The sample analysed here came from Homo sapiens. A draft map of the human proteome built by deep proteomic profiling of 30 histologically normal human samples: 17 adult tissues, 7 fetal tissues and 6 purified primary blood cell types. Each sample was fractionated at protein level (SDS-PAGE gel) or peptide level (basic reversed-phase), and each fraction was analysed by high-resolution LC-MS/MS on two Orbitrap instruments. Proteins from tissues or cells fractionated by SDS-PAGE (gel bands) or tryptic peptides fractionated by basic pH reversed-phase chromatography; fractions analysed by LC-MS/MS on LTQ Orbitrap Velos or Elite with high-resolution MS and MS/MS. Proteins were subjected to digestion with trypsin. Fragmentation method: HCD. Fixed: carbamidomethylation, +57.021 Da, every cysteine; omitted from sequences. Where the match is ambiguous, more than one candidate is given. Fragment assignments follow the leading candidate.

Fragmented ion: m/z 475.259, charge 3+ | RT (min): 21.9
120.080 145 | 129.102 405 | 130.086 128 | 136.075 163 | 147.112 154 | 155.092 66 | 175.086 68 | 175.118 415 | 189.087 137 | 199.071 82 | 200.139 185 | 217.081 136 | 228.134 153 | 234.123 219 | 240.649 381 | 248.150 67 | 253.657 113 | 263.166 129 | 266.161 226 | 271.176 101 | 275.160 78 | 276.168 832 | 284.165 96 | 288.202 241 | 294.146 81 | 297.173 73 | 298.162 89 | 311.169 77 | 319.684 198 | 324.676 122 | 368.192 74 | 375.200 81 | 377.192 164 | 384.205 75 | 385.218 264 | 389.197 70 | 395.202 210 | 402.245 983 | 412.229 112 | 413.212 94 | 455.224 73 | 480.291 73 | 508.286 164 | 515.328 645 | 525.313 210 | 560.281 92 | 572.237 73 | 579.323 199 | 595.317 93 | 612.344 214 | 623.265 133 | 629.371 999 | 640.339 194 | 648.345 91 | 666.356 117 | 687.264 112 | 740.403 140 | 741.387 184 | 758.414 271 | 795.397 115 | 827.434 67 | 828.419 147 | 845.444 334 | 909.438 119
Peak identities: {"175.118": "y1", "189.087": "internal SE-CO", "199.071": "internal SE-H2O", "200.139": "internal NI-CO", "217.081": "internal SE", "228.134": "internal NI", "248.150": "b2-H2O", "266.161": "b2", "271.176": "y2-NH3", "288.202": "y2", "324.676": "b6-H2O(2+)", "377.192": "b3-H2O", "385.218": "y3-NH3", "389.197": "b7-H2O(2+)", "395.202": "b3", "402.245": "y3", "455.224": "b8(2+)", "480.291": "a4", "508.286": "b4", "515.328": "y4", "579.323": "b5", "612.344": "y5-NH3", "629.371": "y5", "648.345": "b6-H2O", "666.356": "b6", "740.403": "y6-H2O", "741.387": "y6-NH3", "758.414": "y6", "795.397": "b7", "827.434": "y7-H2O", "828.419": "y7-NH3", "845.444": "y7", "909.438": "b8"}
Match: HKELASENINLR, 0.99
Formula: C60H102N20O20
Bond coverage: 10 of 11
Protein: Pleckstrin homology-like domain family B member 2 (PHLDB2, Q86SQ0)
Residues: 226-237
Protein's organism: Homo sapiens
Observed mass: 1422.755 Da
Residues whose order the peaks leave open: H1-K2